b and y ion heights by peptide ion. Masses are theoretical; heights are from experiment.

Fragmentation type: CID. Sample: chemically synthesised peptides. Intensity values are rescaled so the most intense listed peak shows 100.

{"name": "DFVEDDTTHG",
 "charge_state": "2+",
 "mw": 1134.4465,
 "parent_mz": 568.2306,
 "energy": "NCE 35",
 "mz": [213.10, 263.10, 265.61, 314.15, 323.13, 362.17, 387.65, 415.19, 437.18, 491.21, 510.72, 530.22, 530.71, 606.24, 645.25, 721.27, 774.29, 822.32, 873.36, 923.36, 1020.43, 1060.42],
 "intensity": [1, 52, 1, 2, 1, 33, 1, 5, 21, 15, 2, 8, 10, 3, 34, 3, 100, 2, 75, 1, 1, 1],
 "annotation": ["y2", "b2", "y5(2+)", "y3", "y6(2+)", "b3", "y7(2+)", "y4", "y8(2+)", "b4", "y9(2+)", "y5", "b9(2+)", "b5", "y6", "b6", "y7", "b7", "y8", "b8", "y9", "b9"]}

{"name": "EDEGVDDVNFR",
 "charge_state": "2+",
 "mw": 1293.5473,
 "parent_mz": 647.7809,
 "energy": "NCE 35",
 "mz": [245.08, 322.19, 374.12, 383.18, 431.14, 436.23, 461.22, 525.75, 530.21, 535.30, 583.26, 650.33, 760.26, 765.35, 859.33, 864.42, 921.44, 973.37, 1050.49, 1120.44, 1165.51],
 "intensity": [2, 9, 3, 2, 2, 31, 1, 7, 15, 18, 3, 1, 3, 100, 5, 7, 17, 2, 4, 2, 1],
 "annotation": ["b2", "y2", "b3", "y6(2+)", "b4", "y3", "y8(2+)", "y9(2+)", "b5", "y4", "y10(2+)", "y5", "b7", "y6", "b8", "y7", "y8", "b9", "y9", "b10", "y10"]}

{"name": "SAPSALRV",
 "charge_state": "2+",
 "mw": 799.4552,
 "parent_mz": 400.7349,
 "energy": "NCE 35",
 "mz": [118.09, 159.08, 256.13, 274.19, 321.70, 342.20, 343.16, 357.22, 387.27, 414.20, 458.31, 527.28, 545.34, 642.39, 683.38, 713.43],
 "intensity": [1, 2, 1, 1, 100, 3, 1, 1, 2, 1, 1, 1, 1, 8, 1, 1],
 "annotation": ["y1", "b2", "b3", "y2", "y6(2+)", "b7(2+)", "b4", "y7(2+)", "y3", "b5", "y4", "b6", "y5", "y6", "b7", "y7"]}

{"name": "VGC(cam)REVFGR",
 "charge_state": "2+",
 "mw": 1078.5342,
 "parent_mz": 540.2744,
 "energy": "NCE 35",
 "mz": [157.10, 175.12, 232.14, 237.12, 304.16, 317.13, 351.17, 379.21, 382.21, 424.71, 462.23, 473.23, 478.28, 490.74, 602.27, 607.32, 701.34, 763.42, 848.41, 905.43, 923.45, 980.47],
 "intensity": [4, 33, 22, 6, 5, 16, 3, 49, 23, 7, 37, 42, 100, 41, 61, 82, 59, 3, 71, 80, 43, 1],
 "annotation": ["b2", "y1", "y2", "b4(2+)", "y5(2+)", "b3", "b6(2+)", "y3", "y6(2+)", "b7(2+)", "y7(2+)", "b4", "y4", "y8(2+)", "b5", "y5", "b6", "y6", "b7", "b8", "y7", "y8"]}

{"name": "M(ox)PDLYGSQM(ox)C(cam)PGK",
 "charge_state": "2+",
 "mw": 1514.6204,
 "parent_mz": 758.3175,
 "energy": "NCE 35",
 "mz": [245.10, 301.19, 360.12, 412.18, 461.22, 473.21, 522.22, 608.25, 636.27, 636.27, 684.80, 693.29, 736.31, 780.32, 823.34, 880.37, 908.38, 1043.43, 1055.42, 1156.51, 1215.45, 1271.54, 1312.50, 1368.59, 1369.52],
 "intensity": [6, 33, 9, 2, 17, 38, 12, 26, 54, 54, 20, 10, 25, 6, 20, 100, 6, 72, 6, 24, 20, 10, 1, 1, 4],
 "annotation": ["b2", "y3", "b3", "y7(2+)", "y4", "b4", "y9(2+)", "y5", "b5", "y11(2+)", "y12(2+)", "b6", "y6", "b7", "y7", "y8", "b8", "y9", "b9", "y10", "b10", "y11", "b11", "y12", "b12"]}

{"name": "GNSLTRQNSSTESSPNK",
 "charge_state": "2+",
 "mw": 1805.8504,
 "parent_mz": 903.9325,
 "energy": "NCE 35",
 "mz": [259.10, 261.16, 358.21, 372.19, 445.24, 473.24, 523.25, 525.74, 532.27, 573.78, 629.34, 638.30, 661.32, 667.82, 718.34, 757.40, 762.36, 773.86, 774.88, 818.40, 830.88, 849.39, 871.44, 875.42, 936.43, 958.47, 1045.50, 1050.47, 1146.55, 1178.53, 1275.59, 1334.63, 1362.62, 1435.68, 1449.66, 1546.71, 1548.76, 1635.79, 1660.75],
 "intensity": [1, 2, 41, 1, 11, 1, 1, 1, 31, 1, 11, 1, 10, 4, 4, 11, 13, 1, 8, 11, 3, 15, 27, 1, 13, 13, 14, 7, 18, 5, 78, 10, 26, 6, 100, 1, 1, 1, 5],
 "annotation": ["b3", "y2", "y3", "b4", "y4", "b5", "b10(2+)", "y10(2+)", "y5", "b11(2+)", "b6", "b12(2+)", "y6", "y12(2+)", "y13(2+)", "b7", "y7", "b15(2+)", "y14(2+)", "y15(2+)", "b16(2+)", "y8", "b8", "y16(2+)", "y9", "b9", "b10", "y10", "b11", "y11", "b12", "y12", "b13", "y13", "b14", "b15", "y14", "y15", "b16"]}

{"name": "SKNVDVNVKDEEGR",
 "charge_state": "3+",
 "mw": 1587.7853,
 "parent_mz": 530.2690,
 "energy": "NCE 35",
 "mz": [175.12, 181.10, 215.13, 216.13, 232.14, 322.17, 330.18, 361.18, 367.18, 379.20, 416.71, 429.25, 473.73, 490.23, 492.78, 523.27, 544.27, 550.29, 580.78, 605.25, 614.81, 630.31, 643.34, 679.33, 687.34, 707.84, 733.35, 751.38, 757.38, 832.42, 856.45, 946.46, 984.55, 1045.53, 1160.55, 1259.62],
 "intensity": [1, 1, 1, 7, 2, 1, 2, 2, 2, 1, 2, 2, 3, 5, 1, 23, 5, 1, 10, 11, 2, 20, 1, 4, 100, 1, 6, 1, 2, 1, 2, 2, 1, 1, 1, 1],
 "annotation": ["y1", "y3(2+)", "b4(2+)", "b2", "y2", "b6(2+)", "b3", "y3", "y6(2+)", "b7(2+)", "y7(2+)", "b4", "y8(2+)", "y4", "b9(2+)", "y9(2+)", "b5", "b10(2+)", "y10(2+)", "y5", "b11(2+)", "y11(2+)", "b6", "b12(2+)", "y12(2+)", "b13(2+)", "y6", "y13(2+)", "b7", "y7", "b8", "y8", "b9", "y9", "y10", "y11"]}